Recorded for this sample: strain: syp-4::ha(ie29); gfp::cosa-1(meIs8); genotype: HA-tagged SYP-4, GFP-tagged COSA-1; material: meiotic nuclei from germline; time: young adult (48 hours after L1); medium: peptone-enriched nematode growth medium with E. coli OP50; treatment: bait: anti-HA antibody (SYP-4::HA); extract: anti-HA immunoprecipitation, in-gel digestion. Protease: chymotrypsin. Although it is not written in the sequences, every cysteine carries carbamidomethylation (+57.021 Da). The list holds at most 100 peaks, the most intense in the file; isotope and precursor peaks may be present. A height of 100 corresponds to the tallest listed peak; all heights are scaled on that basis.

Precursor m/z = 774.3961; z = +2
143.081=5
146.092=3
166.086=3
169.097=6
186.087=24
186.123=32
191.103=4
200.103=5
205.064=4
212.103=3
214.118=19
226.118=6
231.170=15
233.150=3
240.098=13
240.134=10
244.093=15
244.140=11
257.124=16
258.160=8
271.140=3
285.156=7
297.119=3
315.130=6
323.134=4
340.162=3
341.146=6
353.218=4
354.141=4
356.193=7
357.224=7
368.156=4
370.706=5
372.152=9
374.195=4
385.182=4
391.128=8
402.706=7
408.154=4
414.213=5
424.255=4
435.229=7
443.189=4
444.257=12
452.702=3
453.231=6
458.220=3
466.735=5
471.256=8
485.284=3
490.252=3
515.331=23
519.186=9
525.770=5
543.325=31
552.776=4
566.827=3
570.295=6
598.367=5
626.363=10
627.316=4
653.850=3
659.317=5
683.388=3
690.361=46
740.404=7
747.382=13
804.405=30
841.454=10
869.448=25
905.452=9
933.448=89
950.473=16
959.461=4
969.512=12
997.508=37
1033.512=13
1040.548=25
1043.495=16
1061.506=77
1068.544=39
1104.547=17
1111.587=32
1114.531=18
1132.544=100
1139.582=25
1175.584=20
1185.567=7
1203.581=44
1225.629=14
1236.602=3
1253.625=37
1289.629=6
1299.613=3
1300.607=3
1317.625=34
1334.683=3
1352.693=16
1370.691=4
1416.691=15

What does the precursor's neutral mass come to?
Neutral mass = 2 × (m/z − 1.00728) = 1546.778 Da.

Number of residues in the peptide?
Number of residues: 15.

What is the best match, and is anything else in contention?
1. SRISVM[Oxidation]GGEQAANVL - 99%

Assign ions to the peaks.
- 143.081: int(AA)
- 186.087: int(AN)
- 186.123: int(NV-CO)
- 200.103: int(QA)
- 205.064: int(M[Oxidation]G)
- 214.118: int(NV)
- 231.170: y2
- 244.093: int(GGE)
- 244.140: b2
- 257.124: int(AAN)
- 271.140: int(QAA)
- 285.156: int(ANV)
- 297.119: int(GEQ-H2O)
- 315.130: int(GEQ)
- 356.193: int(AANV)
- 357.224: b3
- 372.152: int(GGEQ)
- 374.195: b7++
- 385.182: int(QAAN)
- 391.128: int(M[Oxidation]GGE)
- 402.706: b8++
- 444.257: b4
- 458.220: b9-H2O++
- 515.331: a5
- 543.325: b5
- 626.363: b6-CH4SO
- 659.317: b13++
- 683.388: b7-CH4SO
- 690.361: b6
- 740.404: b8-CH4SO
- 747.382: b7
- 804.405: b8
- 869.448: b9-CH4SO
- 905.452: a9
- 933.448: b9
- 997.508: b10-CH4SO
- 1033.512: a10
- 1043.495: b10-H2O
- 1061.506: b10
- 1068.544: b11-CH4SO
- 1104.547: y11
- 1114.531: b11-H2O
- 1132.544: b11
- 1139.582: b12-CH4SO
- 1175.584: a12
- 1185.567: b12-H2O
- 1203.581: b12
- 1253.625: b13-CH4SO
- 1289.629: a13
- 1299.613: b13-H2O
- 1300.607: b13-NH3
- 1317.625: b13
- 1352.693: b14-CH4SO
- 1416.691: b14

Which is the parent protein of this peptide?
Probable methylcrotonoyl-CoA carboxylase beta chain, mitochondrial (mccc-2, P34385), residues 513 to 527.